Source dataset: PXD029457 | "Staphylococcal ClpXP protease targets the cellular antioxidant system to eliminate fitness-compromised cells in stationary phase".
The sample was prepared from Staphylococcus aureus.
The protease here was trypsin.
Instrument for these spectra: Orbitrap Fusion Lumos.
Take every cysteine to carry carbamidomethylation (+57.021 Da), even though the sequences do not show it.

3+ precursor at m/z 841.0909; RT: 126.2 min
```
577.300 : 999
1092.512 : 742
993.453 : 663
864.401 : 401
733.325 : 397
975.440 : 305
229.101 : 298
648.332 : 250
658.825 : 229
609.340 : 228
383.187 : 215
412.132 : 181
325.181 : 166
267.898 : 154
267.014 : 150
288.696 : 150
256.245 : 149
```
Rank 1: SFPM[Oxidation]IPGIDLAGTIVESEAPGFEK
Probability: 0.55
Runners-up: SYPMIPGIDLAGTIVESEAPGFEK (0.05)
Fragment matches, assuming the first:
```
577.300 : 999 "y5"
1092.512 : 742 "y10"
993.453 : 663 "y9"
864.401 : 401 "y8"
733.325 : 397 "unknown"
975.440 : 305 "y9-H2O"
229.101 : 298 "unknown"
648.332 : 250 "y6"
658.825 : 229 "unknown"
609.340 : 228 "unknown"
383.187 : 215 "unknown"
412.132 : 181 "unknown"
325.181 : 166 "unknown"
267.898 : 154 "unknown"
267.014 : 150 "unknown"
288.696 : 150 "unknown"
256.245 : 149 "unknown"
```